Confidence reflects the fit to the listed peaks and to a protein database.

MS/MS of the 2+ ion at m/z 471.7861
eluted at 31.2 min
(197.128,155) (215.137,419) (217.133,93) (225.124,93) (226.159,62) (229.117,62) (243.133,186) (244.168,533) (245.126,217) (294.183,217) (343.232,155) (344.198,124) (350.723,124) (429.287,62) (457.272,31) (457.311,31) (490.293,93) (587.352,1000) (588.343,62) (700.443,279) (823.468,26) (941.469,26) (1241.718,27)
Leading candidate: EILPFVPK 99%
Molecular formula: C47H75N9O11
Theoretical neutral mass: 941.5586 Da
Mass error: -1.0 ppm
Matched intensity: 90%
Bond coverage: 5 of 7
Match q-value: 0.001
Protein match: Uncharacterized protein LOC101507518 (LOC101507518, A0A1S2YEJ5)
Protein positions: 99-106
Organism: Cicer arietinum
Neutral mass: 941.558 Da
Residues the ladder does not order: E1-I2, P7-K8
What each peak is:
(197.128,155)(internal VP) (215.137,419)(a2+) (217.133,93)(internal PF-CO) (225.124,93)(b2-H2O+) (226.159,62)(unassigned) (229.117,62)(unassigned) (243.133,186)(b2+) (244.168,533)(y2+) (245.126,217)(internal PF) (294.183,217)(y5++) (343.232,155)(y3+) (344.198,124)(internal PFV) (350.723,124)(y6++) (429.287,62)(unassigned) (457.272,31)(unassigned) (457.311,31)(unassigned) (490.293,93)(y4+) (587.352,1000)(y5+) (588.343,62)(unassigned) (700.443,279)(y6+) (823.468,26)(unassigned) (941.469,26)(unassigned) (1241.718,27)(unassigned)

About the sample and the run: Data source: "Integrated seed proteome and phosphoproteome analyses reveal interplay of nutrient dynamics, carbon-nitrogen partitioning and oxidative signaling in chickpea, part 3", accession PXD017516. Sample source (organism): Cicer arietinum. Digestion of the proteins employed trypsin. The instrument in this experiment was TripleTOF 6600.